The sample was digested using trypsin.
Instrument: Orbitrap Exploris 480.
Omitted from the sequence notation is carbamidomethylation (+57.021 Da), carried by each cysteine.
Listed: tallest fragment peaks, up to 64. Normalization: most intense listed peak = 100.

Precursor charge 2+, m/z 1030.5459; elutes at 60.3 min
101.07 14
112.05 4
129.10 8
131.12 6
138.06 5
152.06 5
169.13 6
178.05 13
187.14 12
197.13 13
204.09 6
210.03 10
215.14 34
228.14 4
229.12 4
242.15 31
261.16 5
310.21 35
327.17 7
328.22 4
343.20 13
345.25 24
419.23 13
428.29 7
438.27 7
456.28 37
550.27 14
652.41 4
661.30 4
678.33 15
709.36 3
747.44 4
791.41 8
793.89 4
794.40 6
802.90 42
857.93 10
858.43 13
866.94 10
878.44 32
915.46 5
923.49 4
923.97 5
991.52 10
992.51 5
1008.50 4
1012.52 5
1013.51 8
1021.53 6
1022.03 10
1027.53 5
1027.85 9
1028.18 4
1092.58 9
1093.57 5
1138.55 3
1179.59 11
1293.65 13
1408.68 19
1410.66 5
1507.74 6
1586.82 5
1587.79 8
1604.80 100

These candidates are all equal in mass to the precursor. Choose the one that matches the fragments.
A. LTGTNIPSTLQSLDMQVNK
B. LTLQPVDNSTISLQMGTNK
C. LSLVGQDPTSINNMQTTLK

B

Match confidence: 99%
Peak annotations:
mz,ion
101.07,imm(Q)
129.10,y1-18
187.14,a2
197.13,b2-18
215.14,b2
242.15,LQ internal
261.16,y2
310.21,b3-18
328.22,b3
343.20,TLQ internal
419.23,y4
428.29,a4
438.27,b4-18
456.28,b4
550.27,y5
652.41,b6
661.30,y6-17
678.33,y6
791.41,y7
793.89,y15-18^2+
794.40,y15-17^2+
802.90,y15^2+
857.93,y16-18^2+
858.43,y16-17^2+
866.94,y16^2+
878.44,y8
991.52,y9
1021.53,parent-18^2+
1022.03,parent-17^2+
1092.58,y10
1293.65,y12
1408.68,y13
1507.74,y14
1604.80,y15